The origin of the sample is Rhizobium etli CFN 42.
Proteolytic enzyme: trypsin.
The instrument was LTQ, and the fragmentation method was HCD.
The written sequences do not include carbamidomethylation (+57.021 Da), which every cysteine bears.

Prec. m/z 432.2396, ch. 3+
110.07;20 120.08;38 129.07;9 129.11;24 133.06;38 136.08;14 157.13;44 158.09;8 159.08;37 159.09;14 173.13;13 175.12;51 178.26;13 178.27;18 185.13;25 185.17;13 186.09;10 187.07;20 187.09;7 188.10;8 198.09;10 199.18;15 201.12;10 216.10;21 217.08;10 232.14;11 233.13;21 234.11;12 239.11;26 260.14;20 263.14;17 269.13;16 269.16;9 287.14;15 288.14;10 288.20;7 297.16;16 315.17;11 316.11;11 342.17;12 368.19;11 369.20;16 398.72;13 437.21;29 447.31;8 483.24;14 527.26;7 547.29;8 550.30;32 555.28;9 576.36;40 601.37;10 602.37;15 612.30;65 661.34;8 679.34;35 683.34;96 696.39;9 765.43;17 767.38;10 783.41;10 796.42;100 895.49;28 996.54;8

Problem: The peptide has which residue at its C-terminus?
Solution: Arginine [R].

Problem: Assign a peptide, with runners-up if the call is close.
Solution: IANTVIAGWHGR, probability 99%

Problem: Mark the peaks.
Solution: imm. H at 110.07 | internal AG at 129.07 | a2 at 157.13 | y1-NH3 at 158.09 | imm. W at 159.09 | internal TV-CO at 173.13 | y1 at 175.12 | b2 at 185.13 | internal AN at 186.09 | internal NT-CO at 188.10 | internal NT-H2O at 198.09 | internal TV at 201.12 | internal NT at 216.10 | y2 at 232.14 | internal ANT-H2O at 269.13 | internal ANT at 287.14 | internal NTV-H2O at 297.16 | internal NTV at 315.17 | y6^2 at 342.17 | y3 at 369.20 | y7^2 at 398.72 | y10-NH3^2 at 547.29 | y4 at 555.28 | y5 at 612.30 | y6 at 683.34 | y7 at 796.42 | y8 at 895.49 | y9 at 996.54
Likely co-fragmented peptide: DAELFDR (2+), giving b2 at 187.07 | b3 at 316.11 | y3 at 437.21 | y4 at 550.30 | y5 at 679.34